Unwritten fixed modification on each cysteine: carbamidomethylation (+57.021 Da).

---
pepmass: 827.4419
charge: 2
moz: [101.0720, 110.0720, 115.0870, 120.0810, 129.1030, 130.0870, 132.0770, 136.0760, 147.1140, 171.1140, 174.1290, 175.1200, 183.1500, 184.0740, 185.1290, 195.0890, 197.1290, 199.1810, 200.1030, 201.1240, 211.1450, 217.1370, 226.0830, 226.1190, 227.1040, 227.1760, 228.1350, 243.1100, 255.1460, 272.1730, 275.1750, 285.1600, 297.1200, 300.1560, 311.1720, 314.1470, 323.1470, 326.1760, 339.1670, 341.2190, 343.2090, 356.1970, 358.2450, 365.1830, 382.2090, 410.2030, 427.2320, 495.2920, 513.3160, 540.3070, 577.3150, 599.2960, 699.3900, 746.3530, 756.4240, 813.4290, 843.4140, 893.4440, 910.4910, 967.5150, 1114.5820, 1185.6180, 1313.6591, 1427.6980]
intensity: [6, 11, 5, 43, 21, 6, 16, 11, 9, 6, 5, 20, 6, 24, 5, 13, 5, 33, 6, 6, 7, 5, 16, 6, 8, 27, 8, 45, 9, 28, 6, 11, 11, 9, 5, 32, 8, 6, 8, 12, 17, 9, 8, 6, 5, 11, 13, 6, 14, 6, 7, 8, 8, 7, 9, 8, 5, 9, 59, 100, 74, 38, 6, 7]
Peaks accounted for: 175.1200 [y1 +R], 272.1730 [y2 +P], 343.2090 [y3 +A], 513.3160 [y5 +GL], 699.3900 [y6 +W], 756.4240 [y7 +G], 813.4290 [y8 +G], 910.4910 [y9 +P], 967.5150 [y10 +G], 1114.5820 [y11 +F], 1185.6180 [y12 +A], 1313.6591 [y13 +Q], 1427.6980 [y14 +N], 227.1760 [b2 +IL], 341.2190 [b3 +N], 540.3070 [b5 +QA], 255.1460 [y2-NH3], 199.1810 [a2], 171.1140 [GL internal], 185.1290 [LA internal], 200.1030 [QA internal], 228.1350 [LN internal], 243.1100 [NQ internal], 314.1470 [NQA internal], 427.2320 [LNQA internal], 101.0720 [immonium Q], 120.0810 [immonium F]
Assignment: ILNQAFGPGGWGLAPR, probability 99%
Chemical formula: C77H116N22O19 | Monoisotopic mass: 1652.8787 Da | Matched intensity: 66% | Backbone bonds with an ion: 13 of 15 | Protein match: Mitochondrial genome maintenance protein MGM101 (NCU05517, Q7S6S2) | Protein's organism: Neurospora crassa | Observed mass: 1652.869 Da | Residues whose order the peaks leave open: G12-L13

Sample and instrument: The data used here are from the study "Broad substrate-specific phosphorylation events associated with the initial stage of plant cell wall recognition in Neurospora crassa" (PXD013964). The sample material stems from Neurospora crassa. Experimental condition: strain: FGSC 2489; genotype: wild type; medium: Vogel's salts, pre-grown on 2% sucrose; treatment: D-xylose; dose: 2 mM; time: 2 minute. The proteins underwent trypsin digestion. The mass spectrometer was Q Exactive.